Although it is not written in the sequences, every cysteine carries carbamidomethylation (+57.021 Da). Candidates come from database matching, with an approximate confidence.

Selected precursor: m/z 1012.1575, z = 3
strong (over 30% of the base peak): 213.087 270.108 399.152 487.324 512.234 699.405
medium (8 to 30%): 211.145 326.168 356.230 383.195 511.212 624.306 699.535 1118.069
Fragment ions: 211.15 b2 | 213.09 internal PD | 270.11 internal PDG | 326.17 b3 | 356.23 y3-18 | 383.20 b4 | 399.15 internal PDGE | 487.32 y4 | 512.23 b5 | 699.41 y6
Proposed peptides:
1) LPDGEGMTPTSEIVDRWNAEHPDIQVK | 60%

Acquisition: Source organism: Microbacterium sp. Experimental condition: strain: HG3. The proteins had been digested by trypsin. For these measurements the instrument was Q Exactive HF.